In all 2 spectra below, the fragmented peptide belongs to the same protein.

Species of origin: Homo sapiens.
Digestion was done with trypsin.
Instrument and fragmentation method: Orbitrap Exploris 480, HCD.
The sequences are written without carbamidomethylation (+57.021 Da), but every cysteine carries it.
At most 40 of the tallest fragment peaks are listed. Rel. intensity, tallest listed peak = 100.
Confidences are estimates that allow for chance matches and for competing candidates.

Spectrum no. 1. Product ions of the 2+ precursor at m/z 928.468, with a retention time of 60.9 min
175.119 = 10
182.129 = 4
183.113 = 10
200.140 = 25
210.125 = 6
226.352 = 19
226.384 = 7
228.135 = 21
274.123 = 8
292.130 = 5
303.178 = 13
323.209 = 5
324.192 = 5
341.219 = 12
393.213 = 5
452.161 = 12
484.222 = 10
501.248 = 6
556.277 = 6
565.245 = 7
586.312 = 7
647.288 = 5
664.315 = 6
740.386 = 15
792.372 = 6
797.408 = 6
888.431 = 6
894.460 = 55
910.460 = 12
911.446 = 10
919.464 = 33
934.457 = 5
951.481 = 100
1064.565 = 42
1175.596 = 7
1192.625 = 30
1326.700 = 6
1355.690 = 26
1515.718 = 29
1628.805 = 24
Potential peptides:
- QVLCYQLGPGPGPWQR | 99%
Annotation:
175.119,y1
200.140,a2
210.125,b2-H2O
228.135,b2
274.123,internal LC
292.130,internal YQ
303.178,y2
323.209,b3-H2O
324.192,b3-NH3
341.219,b3
452.161,internal CYQ
484.222,b4-NH3
501.248,b4
565.245,internal LCYQ
586.312,y4
647.288,b5-NH3
664.315,b5
740.386,y6
792.372,b6
797.408,y7
888.431,b7-NH3
894.460,y8
919.464,parent-H2O²⁺
934.457,y9-NH3
951.481,y9
1064.565,y10
1175.596,y11-NH3
1192.625,y11
1355.690,y12
1515.718,y13
1628.805,y14

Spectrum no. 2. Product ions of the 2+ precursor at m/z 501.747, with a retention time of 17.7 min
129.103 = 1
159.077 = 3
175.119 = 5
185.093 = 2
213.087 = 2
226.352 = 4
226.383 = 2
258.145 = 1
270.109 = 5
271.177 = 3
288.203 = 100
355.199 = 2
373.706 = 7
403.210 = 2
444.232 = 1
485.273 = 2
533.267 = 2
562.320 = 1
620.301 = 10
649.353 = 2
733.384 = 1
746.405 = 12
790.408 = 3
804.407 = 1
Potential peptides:
- DPGISGEATR | 99%
Annotation:
175.119,y1
185.093,a2
213.087,b2
270.109,b3
444.232,y9²⁺
533.267,y5
620.301,y6
733.384,y7
790.408,y8
Likely interfering peptide: TGVPSTASVGK [z=2] - b2 159.077, b3 258.145, b4 355.199, y6 562.320, y7 649.353, y8 746.405

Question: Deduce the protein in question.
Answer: Serine/threonine-protein kinase MRCK gamma (CDC42BPG, Q6DT37).